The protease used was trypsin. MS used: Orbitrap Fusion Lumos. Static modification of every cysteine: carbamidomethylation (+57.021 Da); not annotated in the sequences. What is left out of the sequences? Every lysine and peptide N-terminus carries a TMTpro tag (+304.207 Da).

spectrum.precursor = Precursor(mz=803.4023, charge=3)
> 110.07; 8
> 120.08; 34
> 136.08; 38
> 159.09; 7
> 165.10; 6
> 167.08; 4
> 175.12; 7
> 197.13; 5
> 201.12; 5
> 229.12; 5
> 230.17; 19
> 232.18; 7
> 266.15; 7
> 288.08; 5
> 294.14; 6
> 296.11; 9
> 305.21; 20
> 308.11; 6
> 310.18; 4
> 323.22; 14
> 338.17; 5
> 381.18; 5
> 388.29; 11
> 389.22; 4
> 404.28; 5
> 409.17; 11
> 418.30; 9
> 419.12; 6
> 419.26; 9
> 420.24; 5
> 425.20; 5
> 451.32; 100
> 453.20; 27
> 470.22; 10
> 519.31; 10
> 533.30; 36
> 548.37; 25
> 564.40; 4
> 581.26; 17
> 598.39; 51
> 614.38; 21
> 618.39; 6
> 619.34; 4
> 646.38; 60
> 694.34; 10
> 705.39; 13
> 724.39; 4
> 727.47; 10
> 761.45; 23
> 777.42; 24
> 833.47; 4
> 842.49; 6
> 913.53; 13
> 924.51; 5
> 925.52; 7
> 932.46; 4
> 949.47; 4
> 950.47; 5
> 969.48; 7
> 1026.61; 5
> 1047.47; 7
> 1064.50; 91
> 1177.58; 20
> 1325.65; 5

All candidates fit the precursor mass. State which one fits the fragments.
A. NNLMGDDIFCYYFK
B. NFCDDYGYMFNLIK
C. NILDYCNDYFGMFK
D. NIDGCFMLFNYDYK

A.

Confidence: 0.99
Peak labels:
ion	m/z
y1	451.32
y2	598.39
y3	761.45
y4	924.51
b1	419.26
b2	533.30
b3	646.38
b4	777.42
b6	949.47
b7	1064.50
b8	1177.58
b7-NH3	1047.47
a3	618.39
int(DI-CO)	201.12
int(DI)	229.12
int(GDD)	288.08
int(FC)	308.11
int(MGDD)	419.12
F immonium	120.08
Y immonium	136.08
intact tag	305.21
b6 13C	950.47